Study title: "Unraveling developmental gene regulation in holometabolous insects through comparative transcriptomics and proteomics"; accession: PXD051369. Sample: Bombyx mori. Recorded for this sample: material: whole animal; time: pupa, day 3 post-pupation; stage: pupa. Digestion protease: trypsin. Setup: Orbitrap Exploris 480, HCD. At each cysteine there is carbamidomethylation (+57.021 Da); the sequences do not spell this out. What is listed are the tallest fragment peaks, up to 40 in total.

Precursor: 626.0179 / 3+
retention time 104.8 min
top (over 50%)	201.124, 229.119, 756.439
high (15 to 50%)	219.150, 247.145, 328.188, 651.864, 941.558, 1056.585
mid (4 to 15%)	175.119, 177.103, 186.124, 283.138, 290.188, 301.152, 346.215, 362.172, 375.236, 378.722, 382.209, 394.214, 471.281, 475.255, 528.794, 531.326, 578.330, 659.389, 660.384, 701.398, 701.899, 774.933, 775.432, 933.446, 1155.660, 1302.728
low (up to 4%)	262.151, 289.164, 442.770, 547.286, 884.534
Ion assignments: y1 +R at 175.119, y2 +S at 262.151, y3 +L at 375.236, y5 +GV at 531.326, y6 +Q at 659.389, y7 +P at 756.439, y7(2+) at 378.722, y8 +K at 884.534, y8(2+) at 442.770, y9 +G at 941.558, y9(2+) at 471.281, y10 +D at 1056.585, y10(2+) at 528.794, y11 +V at 1155.660, y11(2+) at 578.330, y12 +F at 1302.728, y12(2+) at 651.864, y13(2+) +V at 701.398, y14(2+) +F at 774.933, b2 +DL at 229.119, b3 +V at 328.188, b4 +F at 475.255, a2 at 201.124, int GK at 186.124, int VF-CO at 219.150, int VF at 247.145, int DGK at 301.152, int VFV at 346.215, int FVD at 362.172, int PQGV at 382.209, int FVF at 394.214, y13(2+) isotope at 701.899, y14(2+) isotope at 775.432
Putative peptide: DLVFVFVDGKPQGVLSR (confident)
Mods: none; Chemical formula: C87H138N22O24; Precursor error: +3.4 ppm; Share of listed intensity explained: 93%; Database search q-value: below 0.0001; Observed mass: 1875.032 Da